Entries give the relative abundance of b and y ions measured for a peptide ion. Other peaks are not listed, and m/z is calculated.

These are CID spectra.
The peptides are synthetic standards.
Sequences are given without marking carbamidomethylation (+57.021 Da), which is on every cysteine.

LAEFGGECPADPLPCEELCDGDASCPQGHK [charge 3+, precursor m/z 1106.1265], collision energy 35
314.171: 5 b3
341.193: 8 y3
407.187: 4 y7++
461.239: 16 b4
469.252: 5 y4
500.219: 11 y9++
518.261: 21 b5
528.730: 40 y10++
566.305: 42 y5
575.282: 13 b6
586.243: 32 y11++
666.259: 24 y12++
704.325: 67 b7
722.801: 23 y13++
726.335: 56 y6
813.367: 72 y7
851.843: 25 y15++
864.356: 111 b8
884.404: 81 y8
931.859: 9 y16++
961.408: 30 b9
980.385: 656 y17++
999.431: 52 y9
1032.446: 101 b10
1036.927: 22 y18++
1056.453: 126 y10
1085.453: 999 y19++
1142.967: 150 y20++
1147.472: 220 b11
1171.480: 32 y11
1178.486: 19 y21++
1227.012: 695 y22++
1244.525: 16 b12
1307.027: 408 y23++
1331.510: 25 y12
1357.609: 263 b13
1371.549: 56 y24++
1400.059: 136 y25++
1573.637: 9 y14
1585.633: 52 b29++
1602.144: 7 y29++
1614.693: 7 b15
1702.680: 6 y15
1743.735: 19 b16
1872.778: 9 b17
1959.763: 15 y17
1985.862: 10 b18

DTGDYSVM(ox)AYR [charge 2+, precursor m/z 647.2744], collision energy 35
217.082: 89 b2
274.103: 29 b3
328.165: 7 y5++
338.182: 249 y2
389.130: 242 b4
409.219: 311 y3
453.213: 66 y7++
510.726: 11 y8++
539.237: 378 y9++
552.194: 431 b5
556.255: 667 y4
589.761: 64 y10++
639.226: 165 b6
655.323: 274 y5
738.294: 180 b7
742.355: 999 y6
885.329: 146 b8
905.419: 601 y7
956.367: 162 b9
1020.445: 98 y8
1077.467: 381 y9
1119.430: 151 b10

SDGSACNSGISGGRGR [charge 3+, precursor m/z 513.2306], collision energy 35
175.119: 25 y1
203.066: 84 b2
223.135: 1 y4++
232.140: 4 y2
251.646: 10 y5++
260.088: 23 b3
295.162: 24 y6++
347.120: 36 b4
351.704: 8 y7++
380.215: 33 y8++
388.242: 1 y3
418.157: 24 b5
423.731: 56 y9++
480.752: 180 y10++
560.767: 685 y11++
578.188: 14 b6
589.316: 7 y6
596.286: 797 y12++
639.802: 210 y13++
653.776: 22 b14++
668.313: 999 y14++
682.286: 9 b15++
692.230: 12 b7
702.401: 6 y7
725.826: 39 y15++
759.422: 1 y8
779.262: 7 b8
836.284: 2 b9
846.454: 2 y9
949.368: 1 b10
1093.422: 1 b12
1120.528: 1 y11

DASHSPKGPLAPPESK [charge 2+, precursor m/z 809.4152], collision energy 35
234.145: 15 y2
363.187: 8 y3
411.162: 79 b4
439.212: 4 b9++
448.248: 4 y9++
460.240: 81 y4
498.194: 182 b5
512.295: 2 y10++
531.272: 4 b11++
557.293: 966 y5
579.799: 16 b12++
595.247: 15 b6
604.338: 50 y12++
628.325: 144 b13++
628.330: 144 y6
672.867: 63 y13++
692.846: 95 b14++
716.383: 132 y14++
723.342: 51 b7
736.362: 300 b15++
741.414: 5 y7
751.902: 425 y15++
780.363: 66 b8
838.467: 75 y8
877.416: 12 b9
895.488: 178 y9
990.500: 116 b10
1023.583: 31 y10
1061.537: 999 b11
1120.636: 443 y11
1158.590: 52 b12
1207.668: 181 y12
1255.643: 6 b13
1344.727: 5 y13
1384.686: 59 b14
1431.759: 1 y14
1471.718: 26 b15

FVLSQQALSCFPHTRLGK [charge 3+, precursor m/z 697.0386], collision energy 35
237.163: 1 y4++
247.144: 68 b2
317.218: 6 y3
356.217: 10 y6++
360.228: 19 b3
404.743: 12 y7++
447.260: 10 b4
473.319: 3 y4
478.277: 5 y8++
558.293: 29 y9++
574.367: 13 y5
575.319: 21 b5
601.809: 48 y10++
703.377: 3 b6
711.426: 2 y6
757.898: 121 y13++
758.374: 121 b13++
774.414: 9 b7
808.479: 31 y7
865.444: 364 y15++
887.499: 15 b8
921.986: 999 y16++
943.491: 9 b16++
955.547: 23 y8
971.520: 23 y17++
974.531: 6 b9
1134.561: 1 b10
1202.610: 1 y10
1281.630: 2 b11

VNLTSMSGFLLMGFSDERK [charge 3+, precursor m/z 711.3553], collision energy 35
214.119: 142 b2
216.632: 18 y3++
274.145: 5 y4++
303.214: 42 y2
327.203: 215 b3
391.196: 26 y6++
428.250: 144 b4
432.257: 61 y3
485.227: 43 y8++
515.282: 65 b5
541.769: 39 y9++
547.283: 57 y4
598.311: 171 y10++
634.315: 239 y5
646.323: 195 b6
671.845: 112 y11++
700.356: 717 y12++
733.355: 60 b7
743.872: 746 y13++
781.384: 84 y6
809.392: 999 y14++
838.405: 97 y7
937.445: 122 b9
969.446: 80 y8
1016.995: 563 y18++
1050.529: 21 b10
1163.613: 37 b11
1195.614: 9 y10
1294.653: 16 b12
1399.704: 4 y12
1486.736: 2 y13
1617.776: 2 y14

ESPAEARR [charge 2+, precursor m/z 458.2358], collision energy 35
175.119: 275 y1
217.082: 170 b2
266.154: 4 y4++
331.220: 245 y2
350.198: 999 y6++
371.180: 15 b7++
385.172: 141 b4
402.257: 144 y3
514.214: 16 b5
531.300: 63 y4
602.337: 13 y5
699.390: 43 y6
741.353: 253 b7
786.422: 140 y7

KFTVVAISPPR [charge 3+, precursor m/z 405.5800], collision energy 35
175.119: 20 y1
185.116: 83 y3++
189.113: 2 b3++
228.632: 262 y4++
272.172: 68 y2
276.171: 42 b2
285.174: 237 y5++
288.181: 62 b5++
320.692: 97 y6++
323.700: 169 b6++
369.224: 548 y3
370.227: 138 y7++
377.218: 14 b3
380.242: 721 b7++
423.758: 473 b8++
456.257: 999 y4
470.285: 9 y9++
472.284: 12 b9++
476.287: 71 b4
520.811: 7 b10++
543.819: 17 y10++
569.341: 101 y5
575.355: 183 b5
640.378: 37 y6
646.392: 618 b6
739.446: 1 y7
759.476: 152 b7
846.508: 11 b8

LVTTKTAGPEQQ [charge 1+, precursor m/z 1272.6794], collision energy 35
404.178: 3 y3
415.255: 28 b4
501.230: 109 y4
543.350: 140 b5
558.252: 190 y5
629.289: 173 y6
644.398: 396 b6
715.435: 860 b7
730.337: 517 y7
772.456: 591 b8
858.432: 389 y8
869.509: 37 b9
959.479: 433 y9
998.552: 599 b10
1060.527: 761 y10
1126.610: 999 b11
1159.595: 44 y11

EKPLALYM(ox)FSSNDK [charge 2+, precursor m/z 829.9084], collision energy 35
258.145: 27 b2
262.140: 13 y2
355.198: 5 b3
376.183: 20 y3
408.237: 1 b7++
463.215: 62 y4
468.282: 46 b4
504.211: 7 y8++
539.319: 56 b5
550.247: 77 y5
555.289: 6 b9++
596.271: 52 y10++
642.321: 14 b11++
652.403: 72 b6
697.315: 120 y6
701.340: 999 y12++
756.856: 40 b13++
765.387: 169 y13++
815.466: 34 b7
844.351: 108 y7
962.502: 30 b8
1007.414: 405 y8
1109.570: 37 b9
1120.498: 319 y9
1191.535: 259 y10
1196.602: 42 b10
1283.634: 15 b11
1304.619: 36 y11
1397.677: 12 b12
1401.672: 708 y12
1512.704: 39 b13
1529.767: 1 y13

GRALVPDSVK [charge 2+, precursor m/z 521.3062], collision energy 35
147.113: 16 y1
214.130: 54 b2
246.181: 45 y2
273.150: 1 y5++
285.167: 24 b3
297.690: 9 b6++
322.684: 1 y6++
333.213: 675 y3
355.203: 3 b7++
398.251: 87 b4
398.719: 87 b8++
448.240: 39 y4
448.253: 39 b9++
497.319: 567 b5
545.293: 393 y5
594.372: 14 b6
644.361: 48 y6
709.399: 999 b7
757.445: 37 y7
796.431: 282 b8
828.483: 112 y8
895.500: 516 b9

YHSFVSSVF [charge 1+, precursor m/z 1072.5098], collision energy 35
301.130: 7 b2
352.187: 6 y3
388.162: 16 b3
439.219: 5 y4
535.230: 21 b4
538.287: 6 y5
634.298: 198 b5
685.356: 37 y6
721.330: 105 b6
772.388: 76 y7
808.362: 142 b7
907.431: 999 b8
909.446: 14 y8

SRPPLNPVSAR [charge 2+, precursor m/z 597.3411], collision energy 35
175.119: 13 y1
244.140: 181 b2
246.156: 6 y2
265.158: 2 y5++
276.169: 2 b5++
322.180: 1 y6++
333.188: 11 y3
333.190: 11 b6++
341.193: 3 b3
381.716: 21 b7++
427.248: 21 y8++
431.251: 10 b8++
432.257: 6 y4
438.246: 2 b4
475.775: 440 y9++
510.285: 8 b10++
529.309: 62 y5
551.330: 16 b5
553.825: 19 y10++
643.352: 24 y6
665.373: 97 b6
756.436: 18 y7
762.426: 3 b7
853.489: 42 y8
861.494: 64 b8
948.526: 28 b9
950.542: 999 y9
1019.563: 79 b10